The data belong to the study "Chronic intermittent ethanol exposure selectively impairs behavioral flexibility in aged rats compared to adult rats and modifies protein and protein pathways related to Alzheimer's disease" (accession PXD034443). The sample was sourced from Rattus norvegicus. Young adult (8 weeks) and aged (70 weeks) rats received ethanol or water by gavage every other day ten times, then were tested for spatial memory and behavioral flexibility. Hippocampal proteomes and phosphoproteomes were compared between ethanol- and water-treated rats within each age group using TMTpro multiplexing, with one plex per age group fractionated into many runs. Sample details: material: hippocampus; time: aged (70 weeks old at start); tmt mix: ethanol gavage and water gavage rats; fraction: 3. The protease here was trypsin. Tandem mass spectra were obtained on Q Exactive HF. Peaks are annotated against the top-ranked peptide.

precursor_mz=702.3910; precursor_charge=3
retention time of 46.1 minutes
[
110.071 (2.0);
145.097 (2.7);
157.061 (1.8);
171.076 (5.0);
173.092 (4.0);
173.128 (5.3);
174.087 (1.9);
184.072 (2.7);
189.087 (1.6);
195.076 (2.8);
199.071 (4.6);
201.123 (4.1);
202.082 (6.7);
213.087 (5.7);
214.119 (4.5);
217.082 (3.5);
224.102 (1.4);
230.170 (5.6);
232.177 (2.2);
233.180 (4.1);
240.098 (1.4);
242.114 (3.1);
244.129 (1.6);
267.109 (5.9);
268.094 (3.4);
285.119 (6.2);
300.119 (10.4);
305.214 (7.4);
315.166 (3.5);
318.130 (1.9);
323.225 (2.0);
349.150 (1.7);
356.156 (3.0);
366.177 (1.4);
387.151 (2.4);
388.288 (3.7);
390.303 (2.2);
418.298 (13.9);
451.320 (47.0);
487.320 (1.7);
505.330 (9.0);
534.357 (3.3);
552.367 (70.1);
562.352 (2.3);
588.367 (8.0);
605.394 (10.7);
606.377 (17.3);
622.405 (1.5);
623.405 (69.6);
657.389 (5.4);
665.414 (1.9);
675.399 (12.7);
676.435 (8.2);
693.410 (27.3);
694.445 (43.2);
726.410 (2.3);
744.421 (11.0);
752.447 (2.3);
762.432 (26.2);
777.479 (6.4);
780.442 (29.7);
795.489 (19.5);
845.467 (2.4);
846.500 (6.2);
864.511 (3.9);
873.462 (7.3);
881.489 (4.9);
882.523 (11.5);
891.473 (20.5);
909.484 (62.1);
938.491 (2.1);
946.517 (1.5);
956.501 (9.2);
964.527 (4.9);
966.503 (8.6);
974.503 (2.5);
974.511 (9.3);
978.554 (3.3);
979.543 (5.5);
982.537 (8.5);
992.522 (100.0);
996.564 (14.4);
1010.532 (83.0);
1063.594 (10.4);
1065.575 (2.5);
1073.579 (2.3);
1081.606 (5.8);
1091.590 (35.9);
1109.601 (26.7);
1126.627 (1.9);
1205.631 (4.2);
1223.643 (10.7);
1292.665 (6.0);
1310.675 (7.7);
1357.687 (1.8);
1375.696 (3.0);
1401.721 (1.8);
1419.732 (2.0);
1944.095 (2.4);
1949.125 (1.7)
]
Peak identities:
mz,ion
145.10,int TA-CO
171.08,int ST-H2O
173.09,int TA
173.13,int TV-CO
174.09,int NS-CO
184.07,int NS-H2O
189.09,int ST
199.07,int SE-H2O
201.12,int TV
202.08,int NS
214.12,int VN
217.08,int SE
244.13,int TAA
300.12,int SET-H2O
305.21,intact tag
315.17,int TVN
318.13,int SET
390.30,a1
418.30,b1
451.32,y1
487.32,b2-H2O
505.33,b2
534.36,y2-H2O
552.37,y2
588.37,b3-H2O
605.39,y3-H2O
606.38,b3
623.41,y3
665.41,a4
675.40,b4-H2O
676.44,y4-H2O
693.41,b4
694.45,y4
752.45,a5
762.43,b5-H2O
777.48,y5-H2O
780.44,b5
795.49,y5
864.51,y6-H2O
881.49,a6
882.52,y6
891.47,b6-H2O
909.48,b6
978.55,y7-H2O
979.54,y7-NH3
982.54,a7
992.52,b7-H2O
996.56,y7
1010.53,b7
1081.61,a8
1091.59,b8-H2O
1109.60,b8
1205.63,b9-H2O
1223.64,b9
1292.67,b10-H2O
1310.68,b10
Leading candidate: [TMTpro]-LSTSSETVNSTAATK[TMTpro], 99%
Chemical formula: C76[13C]14H155N19[15N]4O33 | Calculated mass: 2104.1509 Da | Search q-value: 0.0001 | Protein: Neuronal tyrosine-phosphorylated phosphoinositide-3-kinase adaptor 2 (Nyap2, A0A8I5ZK71) | Organism: Rattus norvegicus | Measured neutral mass: 2104.151 Da